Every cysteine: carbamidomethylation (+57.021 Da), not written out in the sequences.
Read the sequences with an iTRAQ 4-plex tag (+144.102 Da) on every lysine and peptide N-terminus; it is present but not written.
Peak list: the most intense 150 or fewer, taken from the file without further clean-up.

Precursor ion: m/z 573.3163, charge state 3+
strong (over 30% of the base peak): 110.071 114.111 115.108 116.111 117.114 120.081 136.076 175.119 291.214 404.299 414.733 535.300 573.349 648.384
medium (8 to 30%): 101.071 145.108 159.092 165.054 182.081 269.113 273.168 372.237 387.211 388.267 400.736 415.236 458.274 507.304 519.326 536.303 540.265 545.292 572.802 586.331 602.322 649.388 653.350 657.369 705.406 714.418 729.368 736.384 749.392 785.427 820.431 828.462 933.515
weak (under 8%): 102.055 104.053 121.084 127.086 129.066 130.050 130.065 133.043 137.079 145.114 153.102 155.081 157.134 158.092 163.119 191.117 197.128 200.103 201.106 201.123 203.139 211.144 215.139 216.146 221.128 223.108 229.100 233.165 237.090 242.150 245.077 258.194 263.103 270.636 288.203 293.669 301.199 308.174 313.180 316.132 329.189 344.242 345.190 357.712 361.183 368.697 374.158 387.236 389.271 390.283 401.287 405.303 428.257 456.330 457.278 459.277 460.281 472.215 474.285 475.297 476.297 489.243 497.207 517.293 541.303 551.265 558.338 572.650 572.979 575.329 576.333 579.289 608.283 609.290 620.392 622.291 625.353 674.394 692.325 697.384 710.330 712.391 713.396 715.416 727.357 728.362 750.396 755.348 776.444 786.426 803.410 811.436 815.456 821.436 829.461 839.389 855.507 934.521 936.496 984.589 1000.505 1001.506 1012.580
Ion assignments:
175.12 → y_1 +R
361.18 → y_3 +GE
489.24 → y_4 +Q
602.32 → y_5 +L
749.39 → y_6 +F
820.43 → y_7 +A
933.52 → y_8 +I
216.15 → b_1 +A
345.19 → b_2 +E
458.27 → b_3 +L
586.33 → b_4 +Q
657.37 → b_5 +A
785.43 → b_6 +Q
158.09 → y_1-NH3
472.22 → y_4-NH3
803.41 → y_7-NH3
558.34 → a_4
101.07 → imm(Q)
102.06 → imm(E)
120.08 → imm(F)
145.11 → tag ion
114.11 → tag reporter
115.11 → tag reporter
116.11 → tag reporter
117.11 → tag reporter
121.08 → imm(F)+i
459.28 → b_3+i
750.40 → y_6+i
786.43 → b_6+i
821.44 → y_7+i
934.52 → y_8+i
Candidate sequences: {"AELQAQIAFLQGER": "secure"}
Elemental formula: C73[13C]3H124N21[15N]O23; Precursor error: -0.6 ppm; Intensity explained: 33%; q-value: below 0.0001; Protein match: Striatin (Strn, O55106); Position in protein: 75-88; Observed mass: 1716.927 Da; Residues the ladder does not order: G12-E13

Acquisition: The origin of the sample is Mus musculus. Experimental condition: material: sperm; itraq mix: Cmtm4 knockout and wild type. Protein digestion was performed with trypsin. The experiment used Q Exactive as its mass spectrometer.